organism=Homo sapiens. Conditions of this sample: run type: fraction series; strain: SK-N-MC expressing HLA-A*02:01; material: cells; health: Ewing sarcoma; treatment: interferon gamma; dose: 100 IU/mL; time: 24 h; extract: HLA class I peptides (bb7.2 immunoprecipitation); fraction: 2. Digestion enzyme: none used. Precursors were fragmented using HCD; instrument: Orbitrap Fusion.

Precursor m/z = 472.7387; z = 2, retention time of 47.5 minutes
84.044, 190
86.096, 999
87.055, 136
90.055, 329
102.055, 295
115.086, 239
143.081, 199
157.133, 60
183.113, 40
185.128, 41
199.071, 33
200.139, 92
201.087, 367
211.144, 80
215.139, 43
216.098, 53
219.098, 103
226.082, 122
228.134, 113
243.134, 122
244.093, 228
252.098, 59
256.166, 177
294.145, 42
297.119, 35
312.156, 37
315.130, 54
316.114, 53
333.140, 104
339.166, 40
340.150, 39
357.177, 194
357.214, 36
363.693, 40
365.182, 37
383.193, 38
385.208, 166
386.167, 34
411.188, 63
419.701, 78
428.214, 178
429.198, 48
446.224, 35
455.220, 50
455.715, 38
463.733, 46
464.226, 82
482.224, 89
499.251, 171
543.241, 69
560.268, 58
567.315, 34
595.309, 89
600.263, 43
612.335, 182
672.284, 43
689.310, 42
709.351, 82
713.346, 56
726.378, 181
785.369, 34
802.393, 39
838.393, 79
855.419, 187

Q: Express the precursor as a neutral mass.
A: 943.463 Da, i.e. (m/z − 1.00728) × 2.

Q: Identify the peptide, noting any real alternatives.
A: AAIENLNEA (near certain, 99%)

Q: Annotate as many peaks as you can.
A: 86.096 is Imm-L/I, 201.087 is y2-H2O, 90.055 is y1, 102.055 is Imm-E, 115.086 is a2, 244.093 is int(EN), 143.081 is b2, 357.177 is int(IEN), 84.044 is Imm-E-H2O, 855.419 is b8, 612.335 is b6, 726.378 is b7, 428.214 is y4-H2O, 256.166 is b3, 499.251 is b5, 385.208 is b4, 87.055 is Imm-N, 226.082 is int(EN-H2O), 243.134 is int(IE), 228.134 is int(NL), 333.140 is y3, 219.098 is y2, 200.139 is int(NL-CO), 595.309 is b6-NH3, 482.224 is b5-NH3, 464.226 is parent-NH3^2, 709.351 is b7-NH3, 838.393 is b8-NH3, 543.241 is y5-NH3, 157.133 is int(AI-CO), 560.268 is y5, 315.130 is y3-H2O, 216.098 is int(EN-CO), 316.114 is y3-NH3, 429.198 is y4-NH3, 463.733 is parent-H2O^2, 672.284 is y6-NH3, 215.139 is int(IE-CO), 689.310 is y6, 185.128 is int(AI), 339.166 is int(IEN-H2O), 802.393 is y7, 357.214 is a4, 446.224 is y4, 785.369 is y7-NH3